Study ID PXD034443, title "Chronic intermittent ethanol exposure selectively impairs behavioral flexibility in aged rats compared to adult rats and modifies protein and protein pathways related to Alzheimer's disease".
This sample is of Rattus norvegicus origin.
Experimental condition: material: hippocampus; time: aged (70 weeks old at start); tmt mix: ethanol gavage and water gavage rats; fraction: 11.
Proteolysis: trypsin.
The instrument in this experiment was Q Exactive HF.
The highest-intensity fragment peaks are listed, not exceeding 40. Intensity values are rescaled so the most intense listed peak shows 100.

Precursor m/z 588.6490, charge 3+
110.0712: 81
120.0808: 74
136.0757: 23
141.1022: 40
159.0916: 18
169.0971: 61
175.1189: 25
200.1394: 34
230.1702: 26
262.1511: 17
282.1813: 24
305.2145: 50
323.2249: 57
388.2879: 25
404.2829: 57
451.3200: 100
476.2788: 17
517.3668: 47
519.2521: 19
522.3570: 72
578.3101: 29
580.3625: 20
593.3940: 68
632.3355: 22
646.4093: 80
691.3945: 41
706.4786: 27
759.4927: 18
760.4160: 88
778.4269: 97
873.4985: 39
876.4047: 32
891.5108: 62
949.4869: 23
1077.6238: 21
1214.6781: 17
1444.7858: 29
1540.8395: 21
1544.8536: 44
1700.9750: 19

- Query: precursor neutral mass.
  Neutral mass: 1762.925 Da; formula: (m/z − 1.00728) × 3.

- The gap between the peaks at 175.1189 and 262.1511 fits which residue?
  A difference of 87.0322 is observed; it matches serine (S), residue mass 87.0320.

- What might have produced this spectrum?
  [TMTpro]-VLELEDELQESR 99%

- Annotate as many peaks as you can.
  646.4093 b3, 404.2829 b1, 305.2145 whole tag, 517.3668 b2, 876.4047 y7, 175.1189 y1, 632.3355 y5, 519.2521 y4, 759.4927 b4, 262.1511 y2

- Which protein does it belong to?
  Golgin A3 (Golga3, D3ZLD5), residues 1079 to 1090.